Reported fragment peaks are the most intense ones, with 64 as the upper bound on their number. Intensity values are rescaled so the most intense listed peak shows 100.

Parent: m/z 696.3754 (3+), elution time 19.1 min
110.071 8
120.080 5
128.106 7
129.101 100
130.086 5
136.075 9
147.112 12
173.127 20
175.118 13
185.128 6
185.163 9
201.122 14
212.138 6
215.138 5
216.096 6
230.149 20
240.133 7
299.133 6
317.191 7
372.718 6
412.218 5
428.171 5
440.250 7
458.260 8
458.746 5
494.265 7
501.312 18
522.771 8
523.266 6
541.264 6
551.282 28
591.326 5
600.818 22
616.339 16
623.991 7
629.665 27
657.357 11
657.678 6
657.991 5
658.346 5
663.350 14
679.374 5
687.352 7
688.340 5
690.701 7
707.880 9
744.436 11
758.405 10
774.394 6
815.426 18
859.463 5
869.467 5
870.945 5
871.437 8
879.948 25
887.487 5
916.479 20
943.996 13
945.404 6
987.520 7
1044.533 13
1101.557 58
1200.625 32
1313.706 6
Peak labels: 175.12 is y1 | 317.19 is y3 | 501.31 is y5 | 616.34 is y6 | 744.44 is y7 | 372.72 is y7++ | 859.46 is y8 | 916.48 is y9 | 458.75 is y9++ | 987.52 is y10 | 494.27 is y10++ | 1044.53 is y11 | 522.77 is y11++ | 1101.56 is y12 | 551.28 is y12++ | 1200.63 is y13 | 600.82 is y13++ | 1313.71 is y14 | 657.36 is y14++ | 707.88 is y15++ | 758.41 is y16++ | 815.43 is y17++ | 879.95 is y18++ | 944.00 is y19++ | 629.67 is y19+++ | 663.35 is y20+++ | 201.12 is b2 | 458.26 is b4 | 774.39 is b7 | 887.49 is b8 | 870.95 is y18-H2O++ | 871.44 is y18-NH3++ | 440.25 is b4-H2O | 869.47 is b8-H2O | 173.13 is a2 | 690.70 is precursor-NH3+++ | 185.13 is AI internal | 212.14 is TK-H2O internal | 215.14 is TI internal | 216.10 is NT internal | 230.15 is TK internal
Leading candidate: VTKENTTIVGGAGDKDAIAAR (99%)
Mods: none
Chemical formula: C87H151N27O32
Theoretical neutral mass: 2086.1018 Da
Error: +1.2 ppm
Bonds covered: 18 of 20
Residues whose order the peaks leave open: A17-I18

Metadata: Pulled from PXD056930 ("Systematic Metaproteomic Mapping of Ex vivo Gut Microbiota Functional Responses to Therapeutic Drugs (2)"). Experimental condition: organism: human gut metagenome; material: feces (ex vivo cultured gut microbiota). Enzymatic digestion was performed using trypsin. The instrument was Orbitrap Exploris 480, and the fragmentation method was HCD.